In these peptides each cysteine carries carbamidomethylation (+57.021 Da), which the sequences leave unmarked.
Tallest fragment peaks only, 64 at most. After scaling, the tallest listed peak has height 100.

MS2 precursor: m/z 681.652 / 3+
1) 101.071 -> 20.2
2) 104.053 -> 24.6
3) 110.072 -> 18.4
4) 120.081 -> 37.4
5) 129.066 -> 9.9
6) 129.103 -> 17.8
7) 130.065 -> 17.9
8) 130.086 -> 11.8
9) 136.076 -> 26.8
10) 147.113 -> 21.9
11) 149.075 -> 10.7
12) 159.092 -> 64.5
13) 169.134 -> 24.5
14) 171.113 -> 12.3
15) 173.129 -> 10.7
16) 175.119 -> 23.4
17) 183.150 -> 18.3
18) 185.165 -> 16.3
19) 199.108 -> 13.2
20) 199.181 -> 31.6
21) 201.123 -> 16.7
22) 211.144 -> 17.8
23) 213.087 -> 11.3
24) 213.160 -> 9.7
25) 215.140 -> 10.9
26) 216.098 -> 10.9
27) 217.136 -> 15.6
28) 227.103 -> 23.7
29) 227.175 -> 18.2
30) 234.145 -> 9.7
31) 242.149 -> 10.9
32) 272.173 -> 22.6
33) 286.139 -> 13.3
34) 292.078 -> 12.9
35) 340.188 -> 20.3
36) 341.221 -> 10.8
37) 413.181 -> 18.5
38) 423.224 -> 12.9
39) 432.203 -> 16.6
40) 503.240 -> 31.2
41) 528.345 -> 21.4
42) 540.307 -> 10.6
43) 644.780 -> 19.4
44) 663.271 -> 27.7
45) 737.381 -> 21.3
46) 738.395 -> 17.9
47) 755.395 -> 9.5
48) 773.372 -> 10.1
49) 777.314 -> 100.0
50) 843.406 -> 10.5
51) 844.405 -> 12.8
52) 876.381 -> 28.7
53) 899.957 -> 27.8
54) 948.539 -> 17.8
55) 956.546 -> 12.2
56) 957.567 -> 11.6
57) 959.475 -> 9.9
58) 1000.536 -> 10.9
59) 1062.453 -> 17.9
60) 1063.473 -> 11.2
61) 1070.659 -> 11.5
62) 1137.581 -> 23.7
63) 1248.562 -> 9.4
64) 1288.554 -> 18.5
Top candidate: GASPLETVPEWVNCACPR
P(correct): 99%
Elemental formula: C87H135N25O28S2
Calculated monoisotopic mass: 2041.9350 Da
Matched intensity: 40%
Backbone bonds with an ion: 11 of 17
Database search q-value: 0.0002
Protein: leucine--tRNA ligase (LARS2, A0A8V0YV38)
Residues: 498-515
Organism: Gallus gallus
Precursor neutral mass: 2041.934 Da
Identified fragments:
101.071: a_2
129.066: b_2
159.092: imm W
175.119: y_1
216.098: b_3
272.173: y_2
340.188: internal PLE
413.181: internal PEW
432.203: y_3
503.240: y_4
540.307: internal PLETV
644.780: y_10^2
663.271: y_5
737.381: b_8-H2O
755.395: b_8
777.314: y_6
876.381: y_7
1062.453: y_8
1288.554: y_10

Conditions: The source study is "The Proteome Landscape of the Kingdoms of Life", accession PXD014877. Sample conditions: organism: Gallus gallus; fraction: high-pH fraction 7. The peptides come from proteins digested with trypsin. Measured on Q Exactive (HCD).